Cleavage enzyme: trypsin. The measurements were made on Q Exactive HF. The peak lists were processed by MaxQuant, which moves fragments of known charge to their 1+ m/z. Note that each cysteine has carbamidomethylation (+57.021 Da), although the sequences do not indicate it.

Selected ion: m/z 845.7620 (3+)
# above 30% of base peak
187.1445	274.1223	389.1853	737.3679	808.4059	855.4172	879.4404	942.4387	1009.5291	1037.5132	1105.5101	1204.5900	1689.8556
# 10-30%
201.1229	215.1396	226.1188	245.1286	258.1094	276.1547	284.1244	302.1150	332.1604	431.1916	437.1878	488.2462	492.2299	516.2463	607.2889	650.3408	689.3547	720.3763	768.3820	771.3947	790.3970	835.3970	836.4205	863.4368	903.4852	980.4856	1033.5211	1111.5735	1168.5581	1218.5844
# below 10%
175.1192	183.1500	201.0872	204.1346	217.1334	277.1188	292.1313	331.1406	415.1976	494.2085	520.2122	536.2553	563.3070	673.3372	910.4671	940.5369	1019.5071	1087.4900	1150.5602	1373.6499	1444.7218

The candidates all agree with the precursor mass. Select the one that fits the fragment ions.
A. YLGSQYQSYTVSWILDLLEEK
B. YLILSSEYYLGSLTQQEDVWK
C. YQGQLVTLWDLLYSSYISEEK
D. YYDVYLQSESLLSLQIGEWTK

C, that is, YQGQLVTLWDLLYSSYISEEK.

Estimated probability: 99%
Explained peaks: 276.1547 y2; 492.2299 y4; 768.3820 y6; 855.4172 y7; 942.4387 y8; 1105.5101 y9; 1218.5844 y10; 292.1313 b2; 689.3547 b6; 790.3970 b7; 903.4852 b8; 1204.5900 b10; 1087.4900 y9-H2O; 274.1223 b2-H2O; 331.1406 b3-H2O; 415.1976 LWD internal; 516.2463 TLWD internal